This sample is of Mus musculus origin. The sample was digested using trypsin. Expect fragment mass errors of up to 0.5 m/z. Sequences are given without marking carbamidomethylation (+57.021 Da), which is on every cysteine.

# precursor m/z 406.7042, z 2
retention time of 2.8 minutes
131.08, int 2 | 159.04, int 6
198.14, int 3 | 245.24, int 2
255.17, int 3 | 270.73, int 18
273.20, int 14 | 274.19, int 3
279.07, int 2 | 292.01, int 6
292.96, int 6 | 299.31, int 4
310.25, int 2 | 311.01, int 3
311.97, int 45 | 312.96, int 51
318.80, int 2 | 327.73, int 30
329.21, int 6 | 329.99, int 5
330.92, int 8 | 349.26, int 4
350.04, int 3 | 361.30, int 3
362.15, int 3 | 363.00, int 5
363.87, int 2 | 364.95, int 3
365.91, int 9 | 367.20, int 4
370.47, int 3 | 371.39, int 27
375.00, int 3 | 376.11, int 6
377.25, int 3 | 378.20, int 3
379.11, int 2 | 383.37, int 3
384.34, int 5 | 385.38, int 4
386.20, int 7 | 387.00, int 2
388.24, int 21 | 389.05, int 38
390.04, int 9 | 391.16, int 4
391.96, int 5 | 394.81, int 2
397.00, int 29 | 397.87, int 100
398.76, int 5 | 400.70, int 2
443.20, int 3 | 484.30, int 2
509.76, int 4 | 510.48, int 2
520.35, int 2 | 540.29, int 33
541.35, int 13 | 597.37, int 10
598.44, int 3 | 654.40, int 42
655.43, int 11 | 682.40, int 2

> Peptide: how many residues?
Its length is 10 residues.

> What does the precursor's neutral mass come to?
Neutral mass = 2 × (m/z − 1.00728) = 811.394 Da.

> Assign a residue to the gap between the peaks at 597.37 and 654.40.
A residue mass of 57.02, that of glycine (G), matches the observed gap of 57.03.

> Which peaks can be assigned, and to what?
y_3 +GPR 329.21; y_4 +G 386.20; y_5 +G 443.20; y_6 +P 540.29; y_6^2 270.73; y_7 +G 597.37; y_8 +G 654.40; y_8^2 327.73; y_9^2 +S 371.39; b_2 +AS 159.04; b_4 +GG 273.20; b_7 +PGG 484.30; b_3-H2O 198.14; a_2 131.08; a_4 245.24; precursor-H2O^2 397.87; y_7 iso1 598.44; y_8 iso1 655.43

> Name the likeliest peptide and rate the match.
{"ASGGPGGGPR": "99%"}

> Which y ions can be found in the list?
y3, y4, y5, y6, y7, y8 and y9.

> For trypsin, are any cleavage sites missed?
Zero.